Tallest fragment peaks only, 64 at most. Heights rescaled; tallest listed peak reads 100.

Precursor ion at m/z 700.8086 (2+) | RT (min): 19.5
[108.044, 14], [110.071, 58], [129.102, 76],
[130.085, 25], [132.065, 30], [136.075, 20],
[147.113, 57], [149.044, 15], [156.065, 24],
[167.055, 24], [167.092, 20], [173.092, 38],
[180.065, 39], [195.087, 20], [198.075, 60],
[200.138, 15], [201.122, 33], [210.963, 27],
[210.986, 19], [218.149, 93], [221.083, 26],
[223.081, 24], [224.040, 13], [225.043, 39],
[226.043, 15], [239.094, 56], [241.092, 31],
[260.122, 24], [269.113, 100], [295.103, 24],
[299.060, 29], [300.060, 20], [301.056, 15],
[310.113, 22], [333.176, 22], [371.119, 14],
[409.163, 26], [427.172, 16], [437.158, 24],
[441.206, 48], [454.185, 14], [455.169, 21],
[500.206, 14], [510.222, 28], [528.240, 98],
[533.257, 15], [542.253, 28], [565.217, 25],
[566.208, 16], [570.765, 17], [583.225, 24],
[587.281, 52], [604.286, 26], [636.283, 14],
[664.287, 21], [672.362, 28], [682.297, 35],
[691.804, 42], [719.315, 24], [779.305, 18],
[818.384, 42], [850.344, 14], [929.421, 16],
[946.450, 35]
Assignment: EMGHQVDAAEDAK - 99%
PTMs: none | Monoisotopic mass: 1399.6038 Da | Error: -0.8 ppm | Explained intensity: 44% | Bond coverage: 11 of 12 | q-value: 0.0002 | Observed mass: 1399.603 Da
Marked peaks: Imm-H (110.071), y1-H2O (129.102), y1-NH3 (130.085), y1 (147.113), y2-H2O (200.138), y2-NH3 (201.122), y2 (218.149), y3 (333.176), a4 (427.172), b4-H2O (437.158), int. MGHQ (454.185), b4 (455.169), y5 (533.257), y10^2+ (542.253), b5-H2O (565.217), b5-NH3 (566.208), y11^2+ (570.765), b5 (583.225), y6 (604.286), y12^2+ (636.283), b6-H2O (664.287), b6 (682.297), prec-H2O^2+ (691.804), y7 (719.315), b7-H2O (779.305), y8 (818.384), b8-H2O (850.344), y9-NH3 (929.421), y9 (946.450)

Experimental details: The protein sample was treated with trypsin for digestion. Instrument used: Q Exactive HF.